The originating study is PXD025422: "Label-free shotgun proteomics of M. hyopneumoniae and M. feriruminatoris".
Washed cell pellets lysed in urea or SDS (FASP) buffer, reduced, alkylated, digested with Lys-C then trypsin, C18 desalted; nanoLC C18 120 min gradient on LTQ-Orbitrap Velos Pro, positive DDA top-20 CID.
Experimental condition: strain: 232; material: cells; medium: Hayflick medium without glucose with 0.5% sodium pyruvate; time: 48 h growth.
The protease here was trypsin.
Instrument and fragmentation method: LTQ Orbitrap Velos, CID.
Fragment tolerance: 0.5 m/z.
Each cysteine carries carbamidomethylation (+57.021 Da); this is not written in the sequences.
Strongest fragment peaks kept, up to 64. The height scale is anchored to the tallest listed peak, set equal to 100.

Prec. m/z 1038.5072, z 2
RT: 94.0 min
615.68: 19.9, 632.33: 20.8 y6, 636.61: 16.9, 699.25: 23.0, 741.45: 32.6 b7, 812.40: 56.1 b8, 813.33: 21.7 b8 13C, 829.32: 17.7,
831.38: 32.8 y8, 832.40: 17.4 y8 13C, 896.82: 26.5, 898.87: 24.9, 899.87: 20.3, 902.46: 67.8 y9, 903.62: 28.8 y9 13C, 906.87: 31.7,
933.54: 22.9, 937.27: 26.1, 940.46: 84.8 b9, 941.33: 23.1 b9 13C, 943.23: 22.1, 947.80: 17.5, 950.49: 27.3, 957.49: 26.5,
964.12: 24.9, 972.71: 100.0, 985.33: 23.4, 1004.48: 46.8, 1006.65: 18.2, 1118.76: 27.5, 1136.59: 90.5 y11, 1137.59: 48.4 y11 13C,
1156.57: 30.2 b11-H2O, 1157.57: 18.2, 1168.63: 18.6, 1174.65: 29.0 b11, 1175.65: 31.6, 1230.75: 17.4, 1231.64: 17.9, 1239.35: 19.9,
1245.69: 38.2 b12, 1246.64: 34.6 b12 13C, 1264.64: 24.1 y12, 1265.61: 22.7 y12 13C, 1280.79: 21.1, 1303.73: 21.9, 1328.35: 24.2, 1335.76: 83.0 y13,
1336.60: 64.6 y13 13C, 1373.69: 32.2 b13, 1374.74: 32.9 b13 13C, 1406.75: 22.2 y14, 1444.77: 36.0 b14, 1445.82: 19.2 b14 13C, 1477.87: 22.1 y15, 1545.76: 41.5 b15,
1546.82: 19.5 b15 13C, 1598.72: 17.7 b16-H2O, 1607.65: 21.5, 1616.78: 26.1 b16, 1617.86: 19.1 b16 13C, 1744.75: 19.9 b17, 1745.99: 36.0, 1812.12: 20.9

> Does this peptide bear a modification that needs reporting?
No, none.

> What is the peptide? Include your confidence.
LDQIEAAAQSFAQATAQQAN (confident)

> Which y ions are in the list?
y6, y8, y9, y11, y12, y13, y14 and y15.